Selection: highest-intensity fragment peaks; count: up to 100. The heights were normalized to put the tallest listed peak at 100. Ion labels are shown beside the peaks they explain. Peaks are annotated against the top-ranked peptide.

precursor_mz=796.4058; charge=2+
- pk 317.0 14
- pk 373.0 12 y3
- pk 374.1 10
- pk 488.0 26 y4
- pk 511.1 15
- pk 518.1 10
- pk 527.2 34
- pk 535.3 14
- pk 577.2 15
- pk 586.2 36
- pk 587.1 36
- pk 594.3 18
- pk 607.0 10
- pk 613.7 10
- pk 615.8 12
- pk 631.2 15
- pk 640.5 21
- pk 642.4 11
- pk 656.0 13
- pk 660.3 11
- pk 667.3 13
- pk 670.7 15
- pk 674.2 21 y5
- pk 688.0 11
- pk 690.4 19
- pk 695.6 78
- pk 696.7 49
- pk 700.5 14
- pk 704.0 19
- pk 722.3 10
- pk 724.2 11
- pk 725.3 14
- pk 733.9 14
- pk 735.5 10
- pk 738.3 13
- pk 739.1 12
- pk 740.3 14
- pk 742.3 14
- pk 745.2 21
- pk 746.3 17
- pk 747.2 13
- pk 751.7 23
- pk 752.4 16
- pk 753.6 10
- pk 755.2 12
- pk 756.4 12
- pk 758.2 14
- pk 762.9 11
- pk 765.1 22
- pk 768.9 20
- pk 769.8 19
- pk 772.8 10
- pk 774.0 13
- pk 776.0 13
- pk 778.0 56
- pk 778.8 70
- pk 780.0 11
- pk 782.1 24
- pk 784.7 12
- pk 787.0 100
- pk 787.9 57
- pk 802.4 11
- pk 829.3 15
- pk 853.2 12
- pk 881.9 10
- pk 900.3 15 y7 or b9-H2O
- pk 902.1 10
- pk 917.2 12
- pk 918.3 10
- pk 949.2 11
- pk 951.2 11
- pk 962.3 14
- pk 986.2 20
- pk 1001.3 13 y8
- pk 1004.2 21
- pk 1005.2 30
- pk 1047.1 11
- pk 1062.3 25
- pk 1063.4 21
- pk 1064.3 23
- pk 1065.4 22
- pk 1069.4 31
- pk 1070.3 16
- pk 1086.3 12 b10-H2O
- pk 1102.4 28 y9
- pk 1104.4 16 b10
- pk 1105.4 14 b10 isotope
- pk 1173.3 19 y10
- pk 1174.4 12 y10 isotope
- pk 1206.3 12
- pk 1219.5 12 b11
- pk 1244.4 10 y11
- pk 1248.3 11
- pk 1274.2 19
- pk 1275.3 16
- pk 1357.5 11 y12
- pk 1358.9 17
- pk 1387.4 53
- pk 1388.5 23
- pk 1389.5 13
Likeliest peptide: SM(+15.99)IAATTILWDPEK
P(correct): 99%
Elemental formula: C71H114N16O23S | Mass error: +0.4 ppm | Share of listed intensity explained: 11% | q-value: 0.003 | Source protein: Glutamine synthetase (KP509_26G044000, A0A8T2RN05) | Residues: 344-357 | Precursor neutral mass: 1590.797 Da

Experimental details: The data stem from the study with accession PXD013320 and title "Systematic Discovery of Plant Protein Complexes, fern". Origin (species): Ceratopteris richardii. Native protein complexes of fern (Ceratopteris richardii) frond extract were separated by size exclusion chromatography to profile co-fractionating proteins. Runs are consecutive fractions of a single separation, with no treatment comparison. Experimental condition: run type: fraction series; material: frond extract; extract: native extract, size exclusion chromatography. For digestion, trypsin was used. The data come from Orbitrap Fusion. Fragment tolerance: 0.5 m/z.